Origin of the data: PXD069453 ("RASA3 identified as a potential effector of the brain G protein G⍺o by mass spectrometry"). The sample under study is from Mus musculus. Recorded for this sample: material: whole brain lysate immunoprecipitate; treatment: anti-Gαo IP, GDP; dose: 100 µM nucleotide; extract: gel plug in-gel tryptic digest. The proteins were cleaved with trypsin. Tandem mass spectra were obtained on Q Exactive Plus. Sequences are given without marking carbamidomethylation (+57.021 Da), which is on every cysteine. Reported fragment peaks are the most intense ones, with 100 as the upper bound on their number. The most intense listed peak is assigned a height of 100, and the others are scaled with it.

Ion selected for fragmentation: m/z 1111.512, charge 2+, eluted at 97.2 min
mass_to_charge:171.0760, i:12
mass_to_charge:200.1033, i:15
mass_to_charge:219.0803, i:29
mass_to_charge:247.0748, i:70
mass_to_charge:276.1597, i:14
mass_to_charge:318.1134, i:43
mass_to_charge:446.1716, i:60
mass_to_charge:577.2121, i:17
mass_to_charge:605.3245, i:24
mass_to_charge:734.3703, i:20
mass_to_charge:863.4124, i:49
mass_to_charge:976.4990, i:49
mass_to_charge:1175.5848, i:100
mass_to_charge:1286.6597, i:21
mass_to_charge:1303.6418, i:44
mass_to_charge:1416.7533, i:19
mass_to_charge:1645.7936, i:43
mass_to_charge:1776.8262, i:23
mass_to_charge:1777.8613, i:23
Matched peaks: 276.16 [y2], 605.32 [y5], 734.37 [y6], 863.41 [y7], 976.50 [y8], 1175.58 [y10], 1303.64 [y11], 1416.75 [y12], 1645.79 [y14], 1776.83 [y15], 247.07 [b2], 318.11 [b3], 446.17 [b4], 577.21 [b5], 219.08 [a2], 200.10 [int(AQ)]
ID: DMAQMNDLQAQIEESNKEK
Conf.: confident, 99%
Modifications: none
Share of listed intensity explained: 92%
Bonds covered: 12 of 18